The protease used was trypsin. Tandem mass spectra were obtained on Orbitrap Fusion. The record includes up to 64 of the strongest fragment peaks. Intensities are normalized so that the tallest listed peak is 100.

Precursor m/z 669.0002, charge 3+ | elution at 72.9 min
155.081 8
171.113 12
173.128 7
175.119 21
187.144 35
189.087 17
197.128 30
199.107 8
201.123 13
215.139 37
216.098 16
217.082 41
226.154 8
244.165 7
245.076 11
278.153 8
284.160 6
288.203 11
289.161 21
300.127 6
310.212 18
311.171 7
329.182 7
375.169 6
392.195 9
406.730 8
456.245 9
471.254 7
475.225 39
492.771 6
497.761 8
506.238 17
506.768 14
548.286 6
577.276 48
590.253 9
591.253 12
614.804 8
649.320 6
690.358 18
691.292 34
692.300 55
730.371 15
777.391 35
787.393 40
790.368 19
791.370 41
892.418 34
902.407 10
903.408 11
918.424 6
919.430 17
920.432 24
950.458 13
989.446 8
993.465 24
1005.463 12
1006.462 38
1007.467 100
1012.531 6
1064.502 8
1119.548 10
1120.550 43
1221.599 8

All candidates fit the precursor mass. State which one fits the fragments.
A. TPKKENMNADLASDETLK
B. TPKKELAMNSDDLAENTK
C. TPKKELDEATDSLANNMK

Candidate C.

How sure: confident, 99%
Marked peaks: a2 at 171.113, b2 at 199.107, y2 at 278.153, b5-NH3 2+ at 284.160, ANN internal at 300.127, y3-NH3 at 375.169, y3 at 392.195, b7 2+ at 406.730, b8 2+ at 471.254, b9-H2O 2+ at 497.761, y4 at 506.238, b9 2+ at 506.768, b10-H2O 2+ at 548.286, y5 at 577.276, b11 2+ at 614.804, b12-H2O 2+ at 649.320, y6 at 690.358, y7 at 777.391, y8 at 892.418, y9 at 993.465, b9 at 1012.531, y10 at 1064.502